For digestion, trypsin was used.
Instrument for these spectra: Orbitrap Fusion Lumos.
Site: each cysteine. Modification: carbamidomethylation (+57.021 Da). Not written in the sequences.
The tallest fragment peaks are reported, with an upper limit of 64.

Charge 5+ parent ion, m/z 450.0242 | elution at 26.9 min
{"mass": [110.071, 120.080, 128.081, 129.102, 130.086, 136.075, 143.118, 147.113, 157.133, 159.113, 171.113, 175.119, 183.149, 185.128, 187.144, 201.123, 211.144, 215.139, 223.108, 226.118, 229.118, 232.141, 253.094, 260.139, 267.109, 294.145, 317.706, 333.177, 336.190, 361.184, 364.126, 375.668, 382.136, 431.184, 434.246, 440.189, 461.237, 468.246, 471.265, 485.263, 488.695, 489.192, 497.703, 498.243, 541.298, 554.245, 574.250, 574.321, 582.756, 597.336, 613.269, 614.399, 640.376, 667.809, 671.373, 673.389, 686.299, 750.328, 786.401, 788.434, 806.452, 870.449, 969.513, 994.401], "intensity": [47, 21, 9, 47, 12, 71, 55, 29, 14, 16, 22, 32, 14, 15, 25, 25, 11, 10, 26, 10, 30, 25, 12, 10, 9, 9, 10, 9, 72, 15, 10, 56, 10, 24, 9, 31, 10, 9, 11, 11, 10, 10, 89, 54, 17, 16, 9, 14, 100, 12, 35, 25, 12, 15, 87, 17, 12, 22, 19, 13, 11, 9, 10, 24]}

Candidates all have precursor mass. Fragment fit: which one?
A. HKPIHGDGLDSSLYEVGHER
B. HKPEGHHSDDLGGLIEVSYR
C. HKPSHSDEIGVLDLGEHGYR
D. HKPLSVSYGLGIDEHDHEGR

D fits best. The counts of b and y ions that match are 2 for A, 1 for B, 1 for C and 15 for D.

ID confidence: strong, 95%
Peak labels: imm(H) = 110.071, imm(Y) = 136.075, internal GL-CO = 143.118, internal GL = 171.113, y(1) = 175.119, internal PL-CO = 183.149, internal LS = 201.123, internal PL = 211.144, y(2) = 232.141, internal HD = 253.094, internal EH = 267.109, y(3) = 361.184, internal DEH-H2O = 364.126, y(6)(2+) = 375.668, internal DEH = 382.136, y(7)-H2O(2+) = 431.184, y(7)(2+) = 440.189, b(9)(2+) = 485.263, y(8)-H2O(2+) = 488.695, y(8)-NH3(2+) = 489.192, y(8)(2+) = 497.703, y(4) = 498.243, y(9)(2+) = 554.245, y(10)(2+) = 582.756, y(5) = 613.269, y(12)(2+) = 667.809, y(6) = 750.328, b(9) = 969.513, y(8) = 994.401
Further peaks fit a co-eluting peptide: IDPLQEGK/2 at m/z 450.24, with y(1) = 147.113, b(2) = 229.118, y(3) = 333.177, y(4) = 461.237, y(5) = 574.321, y(6) = 671.373, y(7) = 786.401